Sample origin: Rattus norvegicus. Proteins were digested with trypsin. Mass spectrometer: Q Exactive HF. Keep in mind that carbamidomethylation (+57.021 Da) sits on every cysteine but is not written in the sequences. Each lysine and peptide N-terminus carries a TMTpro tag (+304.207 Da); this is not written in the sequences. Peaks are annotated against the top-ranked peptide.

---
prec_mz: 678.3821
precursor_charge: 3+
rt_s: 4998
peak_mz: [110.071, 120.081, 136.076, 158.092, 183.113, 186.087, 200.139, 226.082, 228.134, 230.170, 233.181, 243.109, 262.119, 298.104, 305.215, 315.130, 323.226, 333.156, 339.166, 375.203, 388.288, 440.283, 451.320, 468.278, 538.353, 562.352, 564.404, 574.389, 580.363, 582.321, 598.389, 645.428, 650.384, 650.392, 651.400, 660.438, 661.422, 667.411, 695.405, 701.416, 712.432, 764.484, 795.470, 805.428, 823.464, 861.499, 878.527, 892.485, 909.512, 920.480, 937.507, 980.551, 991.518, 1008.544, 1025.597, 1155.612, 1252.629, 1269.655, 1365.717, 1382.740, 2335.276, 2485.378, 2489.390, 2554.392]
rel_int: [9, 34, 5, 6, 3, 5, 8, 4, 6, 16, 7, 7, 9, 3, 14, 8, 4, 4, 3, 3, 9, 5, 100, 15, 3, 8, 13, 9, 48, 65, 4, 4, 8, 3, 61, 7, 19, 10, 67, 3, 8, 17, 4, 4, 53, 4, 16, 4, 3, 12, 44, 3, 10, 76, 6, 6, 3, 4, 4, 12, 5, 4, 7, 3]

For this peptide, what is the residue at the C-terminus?
K = lysine.

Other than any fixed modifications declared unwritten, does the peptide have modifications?
No, there is none to report.

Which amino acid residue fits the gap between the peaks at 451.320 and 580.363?
With a residue mass of 129.043, glutamate (E) matches the gap of 129.043.

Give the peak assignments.
451.320 (y1), 580.363 (y2), 651.400 (y3), 764.484 (y4), 878.527 (y5), 1025.597 (y6), 468.278 (b1), 582.321 (b2), 695.405 (b3), 823.464 (b4), 937.507 (b5), 1008.544 (b6), 1155.612 (b7), 1269.655 (b8), 1382.740 (b9), 562.352 (y2-H2O), 861.499 (y5-NH3), 920.480 (b5-NH3), 991.518 (b6-NH3), 1252.629 (b8-NH3), 1365.717 (b9-NH3), 440.283 (a1), 667.411 (a3), 795.470 (a4), 909.512 (a5), 980.551 (a6), 158.092 (int(NA-CO)), 186.087 (int(NA)), 200.139 (int(NL-CO)), 228.134 (int(NL)), 243.109 (int(QN)), 262.119 (int(FN)), 333.156 (int(NAF)), 375.203 (int(FNL)), 120.081 (F immonium), 136.076 (Y immonium), 305.215 (tag ion)

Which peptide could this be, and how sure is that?
YNLQNAFNLAEK
Confidence: firm

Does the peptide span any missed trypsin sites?
No site was missed.

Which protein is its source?
Spectrin beta chain, non-erythrocytic 2 (Sptbn2, Q9QWN8), residues 235 to 246.

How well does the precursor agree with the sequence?
The calculated m/z comes out at 678.3819, for an error of +0.3 ppm.

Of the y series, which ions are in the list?
y1, y2, y3, y4, y5 and y6.